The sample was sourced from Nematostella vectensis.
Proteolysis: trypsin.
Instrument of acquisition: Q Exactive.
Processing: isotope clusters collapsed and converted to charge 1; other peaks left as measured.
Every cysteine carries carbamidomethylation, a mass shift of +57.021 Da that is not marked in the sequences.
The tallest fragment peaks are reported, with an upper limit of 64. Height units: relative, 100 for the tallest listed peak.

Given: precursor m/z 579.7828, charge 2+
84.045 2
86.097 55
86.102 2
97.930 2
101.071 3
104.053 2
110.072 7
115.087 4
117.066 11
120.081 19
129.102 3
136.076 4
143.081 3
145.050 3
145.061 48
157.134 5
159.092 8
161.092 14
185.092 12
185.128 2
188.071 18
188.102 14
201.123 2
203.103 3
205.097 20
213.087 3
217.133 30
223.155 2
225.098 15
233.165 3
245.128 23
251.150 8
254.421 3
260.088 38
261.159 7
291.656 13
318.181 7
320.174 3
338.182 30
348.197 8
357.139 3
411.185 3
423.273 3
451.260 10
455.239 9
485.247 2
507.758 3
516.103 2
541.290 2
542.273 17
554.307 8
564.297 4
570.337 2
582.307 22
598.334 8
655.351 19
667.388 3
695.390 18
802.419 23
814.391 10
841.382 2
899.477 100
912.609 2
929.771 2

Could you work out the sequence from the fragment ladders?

The neutral mass is 1157.551 Da for the 2+ precursor at m/z 579.7828.

The y series goes from the C-terminus, and its starting value is water plus a proton (19.018):
y1 205.097: +186.079 = W
y2 318.181: +113.084 = L/I
y3 455.239: +137.058 = H
y4 542.273: +87.034 = S
y5 655.351: +113.078 = L/I
y6 802.419: +147.068 = F
y7 899.477: +97.058 = P
From the last y ion to the whole peptide (MH+): 259.08 = a gap that fits C(+57.02) + V, or M + Q (order open)

b ions in order from the N-terminus, measured from a proton (1.007):
b2 145.061: +144.054 = a gap that fits G + S (order open)
b3 260.088: +115.027 = D
b4 357.139: +97.051 = P
b? 841.382: +484.243 = a stretch that the mass alone does not identify
Between the last b ion and the whole peptide (MH+ - H2O): 299.17 = a gap that fits L/I + W (order open)

These steps get as far as [gap 144.054]DPFLSHLW, leaving the gaps open. I and L are not distinguished.

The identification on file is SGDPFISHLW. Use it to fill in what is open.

The gap of 144.054 is SG, calculated 144.053.
The peptide's calculated mass is 1157.551 Da.

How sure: near certain, 99%
Identified fragments: 86.097 is imm(L/I), 110.072 is imm(H), 117.066 is a2, 120.081 is imm(F), 145.061 is b2, 159.092 is imm(W), 185.092 is internal DP-CO, 201.123 is internal IS, 205.097 is y1, 213.087 is internal DP, 217.133 is internal PF-CO, 223.155 is internal HL-CO, 225.098 is internal SH, 233.165 is internal FI-CO, 245.128 is internal PF, 251.150 is internal HL, 260.088 is b3, 261.159 is internal FI, 318.181 is y2, 320.174 is internal ISH-H2O, 338.182 is internal ISH, 357.139 is b4, 455.239 is y3, 485.247 is internal FISH, 507.758 is y8(2+), 542.273 is y4, 582.307 is internal PFISH, 655.351 is y5, 695.390 is internal PFISHL, 802.419 is y6, 841.382 is b8, 899.477 is y7